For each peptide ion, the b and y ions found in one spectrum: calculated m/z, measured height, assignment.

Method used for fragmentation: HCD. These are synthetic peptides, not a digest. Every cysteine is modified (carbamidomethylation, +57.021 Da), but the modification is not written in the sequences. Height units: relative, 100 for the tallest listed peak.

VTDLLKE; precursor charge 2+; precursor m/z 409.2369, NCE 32
(148.060 8) <y1>
(201.123 38) <b2>
(276.155 100) <y2>
(316.150 8) <b3>
(389.239 27) <y3>
(429.234 1) <b4>
(502.324 18) <y4>
(617.350 35) <y5>
(718.398 42) <y6>

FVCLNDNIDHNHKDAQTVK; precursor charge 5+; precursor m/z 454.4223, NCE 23
(147.113 16) <y1>
(246.181 2) <y2>
(247.144 28) <b2>
(347.229 8) <y3>
(393.207 14) <y10+++>
(395.227 5) <y7++>
(407.175 100) <b3>
(431.550 68) <y11+++>
(463.756 3) <y8++>
(469.244 65) <y12+++>
(507.259 41) <y13+++>
(520.259 15) <b4>
(520.778 7) <y9++>
(545.601 82) <y14+++>
(583.615 28) <y15+++>
(589.307 17) <y10++>
(621.310 8) <y16+++>
(634.302 5) <b5>
(646.821 36) <y11++>
(661.352 15) <y6>
(703.363 11) <y12++>
(749.329 5) <b6>
(760.384 2) <y13++>
(863.372 2) <b7>

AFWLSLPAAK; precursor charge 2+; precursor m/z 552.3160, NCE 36
(147.113 4) <y1>
(218.150 12) <y2>
(219.113 10) <b2>
(289.187 5) <y3>
(386.240 100) <y4>
(405.192 9) <b3>
(499.324 12) <y5>
(518.276 1) <b4>
(586.356 49) <y6>
(699.440 39) <y7>
(885.519 15) <y8>

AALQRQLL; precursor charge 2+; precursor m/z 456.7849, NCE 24
(132.102 68) <y1>
(143.081 40) <b2>
(245.186 20) <y2>
(256.166 24) <b3>
(334.696 30) <b6++>
(385.748 99) <y6++>
(421.266 13) <y7++>
(529.346 40) <y4>
(540.325 15) <b5>
(657.404 100) <y5>
(668.384 70) <b6>
(770.488 80) <y6>
(781.468 52) <b7>
(841.525 10) <y7>

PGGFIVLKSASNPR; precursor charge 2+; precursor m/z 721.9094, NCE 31
(155.081 10) <b2>
(175.119 15) <y1>
(212.103 18) <b3>
(272.172 16) <y2>
(359.171 39) <b4>
(380.209 2) <y7++>
(386.215 5) <y3>
(436.751 4) <y8++>
(472.255 45) <b5>
(473.247 15) <y4>
(485.790 3) <b10++>
(486.285 8) <y9++>
(542.827 22) <y10++>
(544.284 18) <y5>
(571.324 40) <b6>
(586.327 32) <b12++>
(616.362 15) <y11++>
(631.316 93) <y6>
(644.872 9) <y12++>
(673.383 1) <y13++>
(684.408 22) <b7>
(759.411 97) <y7>
(812.503 8) <b8>
(872.495 93) <y8>
(899.535 6) <b9>
(970.572 3) <b10>
(971.563 100) <y9>
(1084.647 41) <y10>
(1171.647 4) <b12>
(1231.716 3) <y11>
(1288.737 9) <y12>

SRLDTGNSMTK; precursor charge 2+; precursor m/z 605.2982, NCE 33
(147.113 100) <y1>
(248.160 78) <y2>
(379.201 17) <y3>
(416.201 17) <b8++>
(472.251 30) <b4>
(630.321 17) <b6>
(744.363 52) <b7>
(831.396 96) <b8>
(962.436 70) <b9>
(1063.484 39) <b10>

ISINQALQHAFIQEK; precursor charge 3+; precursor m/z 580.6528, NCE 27
(147.113 3) <y1>
(201.123 25) <b2>
(276.155 5) <y2>
(404.214 5) <y3>
(428.250 2) <b4>
(436.735 3) <y7++>
(500.764 2) <y8++>
(517.298 4) <y4>
(556.309 1) <b5>
(557.306 7) <y9++>
(592.825 15) <y10++>
(627.346 2) <b6>
(656.854 13) <y11++>
(664.366 6) <y5>
(713.875 67) <y12++>
(735.404 8) <y6>
(770.418 63) <y13++>
(797.423 1) <b14++>
(813.934 100) <y14++>
(872.462 9) <y7>
(1000.521 5) <y8>
(1113.605 5) <y9>
(1184.642 5) <y10>
(1223.653 2) <b11>

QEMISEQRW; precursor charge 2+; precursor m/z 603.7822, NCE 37
(205.097 4) <y1>
(258.108 20) <b2>
(361.198 6) <y2>
(389.149 9) <b3>
(489.257 35) <y3>
(501.737 13) <b8++>
(502.233 7) <b4>
(618.299 14) <y4>
(705.331 100) <y5>
(818.416 39) <y6>
(949.456 46) <y7>
(1078.499 8) <y8>

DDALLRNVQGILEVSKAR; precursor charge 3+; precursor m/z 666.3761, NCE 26
(175.119 12) <y1>
(231.061 17) <b2>
(246.156 12) <y2>
(280.679 12) <y5++>
(302.098 38) <b3>
(345.201 23) <y6++>
(374.251 16) <y3>
(399.709 6) <b7++>
(401.743 59) <y7++>
(415.182 18) <b4>
(449.243 13) <b8++>
(458.285 13) <y8++>
(461.283 53) <y4>
(486.795 23) <y9++>
(513.272 16) <b9++>
(528.266 5) <b5>
(541.783 74) <b10++>
(550.825 11) <y10++>
(560.352 61) <y5>
(598.325 53) <b11++>
(600.359 5) <y11++>
(654.867 30) <b12++>
(657.380 9) <y12++>
(684.367 7) <b6>
(689.394 100) <y6>
(719.388 20) <b13++>
(735.431 14) <y13++>
(768.923 5) <b14++>
(791.973 35) <y14++>
(798.410 14) <b7>
(802.478 93) <y7>
(848.515 16) <y15++>
(884.034 11) <y16++>
(897.479 20) <b8>
(912.005 4) <b17++>
(915.562 6) <y8>
(972.584 33) <y9>
(1025.537 13) <b9>
(1082.559 40) <b10>
(1100.642 6) <y10>
(1195.643 21) <b11>

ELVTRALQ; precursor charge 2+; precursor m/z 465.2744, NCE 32
(147.076 40) <y1>
(243.134 20) <b2>
(260.160 6) <y2>
(331.198 2) <y3>
(342.202 1) <b3>
(344.211 2) <y6++>
(487.299 17) <y4>
(588.346 95) <y5>
(599.351 2) <b5>
(670.388 10) <b6>
(687.415 100) <y6>
(783.472 7) <b7>
(800.499 4) <y7>